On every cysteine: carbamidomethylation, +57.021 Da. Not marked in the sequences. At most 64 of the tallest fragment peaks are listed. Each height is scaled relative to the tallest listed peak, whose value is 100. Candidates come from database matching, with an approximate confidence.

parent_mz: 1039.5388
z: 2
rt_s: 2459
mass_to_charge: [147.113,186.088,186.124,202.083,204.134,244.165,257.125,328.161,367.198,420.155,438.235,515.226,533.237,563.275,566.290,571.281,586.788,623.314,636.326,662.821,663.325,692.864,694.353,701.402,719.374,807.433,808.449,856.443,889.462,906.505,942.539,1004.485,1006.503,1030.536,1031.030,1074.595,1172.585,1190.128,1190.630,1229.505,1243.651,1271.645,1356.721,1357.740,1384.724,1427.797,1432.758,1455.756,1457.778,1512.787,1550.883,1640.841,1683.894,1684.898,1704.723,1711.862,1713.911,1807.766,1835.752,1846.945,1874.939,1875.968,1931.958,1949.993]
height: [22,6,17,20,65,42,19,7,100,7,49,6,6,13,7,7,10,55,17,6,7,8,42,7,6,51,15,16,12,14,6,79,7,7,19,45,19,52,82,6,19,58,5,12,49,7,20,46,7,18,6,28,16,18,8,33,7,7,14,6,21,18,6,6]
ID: SNMSLISRDPAVLAGQAYGK - 99%
Calculated mass: 2077.0626 Da
Mass error: +0.2 ppm
Explained intensity: 76%
Cleavages seen: 15 of 19
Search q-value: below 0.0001
Protein match: Fumarylacetoacetate hydrolase family protein (xylX, A0A0H3C4T2)
Position in protein: 288-307
Species: Caulobacter vibrioides
Observed mass: 2077.063 Da
Residues the ladder does not order: S1-N2, M3-S4, S7-R8, P10-A11
Ions assigned:
- y3, 367.198
- b9, 1004.485
- y2, 204.134
- b12, 1271.645
- y6, 623.314
- y8, 807.433
- y4, 438.235
- b13, 1384.724
- b14, 1455.756
- y11, 1074.595
- y7, 694.353
- b17, 1711.862
- b16, 1640.841
- y1, 147.113
- b18, 1874.939
- y14, 1432.758
- b2, 202.083
- b11, 1172.585
- a12, 1243.651
- parent-NH3^2, 1031.030
- int(AGQ), 257.125
- a17+i, 1684.898
- b15, 1512.787
- y2-H2O, 186.124
- b12^2, 636.326
- b17^2, 856.443
- a17, 1683.894
- y9, 906.505
- b8, 889.462
- b11^2, 586.788
- b13^2, 692.864
- b4, 420.155
- int(AGQA), 328.161
- parent-H2O^2, 1030.536
- y5, 566.290
- int(GQ), 186.088
- b5-H2O, 515.226
- b5, 533.237
- b19, 1931.958
- a18, 1846.945
- b14-H2O^2, 719.374

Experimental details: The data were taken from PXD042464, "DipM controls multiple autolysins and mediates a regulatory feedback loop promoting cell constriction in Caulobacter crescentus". Organism of origin: Caulobacter vibrioides. The sample: strain: NA1000 derivative; material: cells; extract: anti-FLAG co-immunoprecipitation after formaldehyde crosslinking. Enzyme: trypsin. Instrument: Q Exactive Plus, HCD.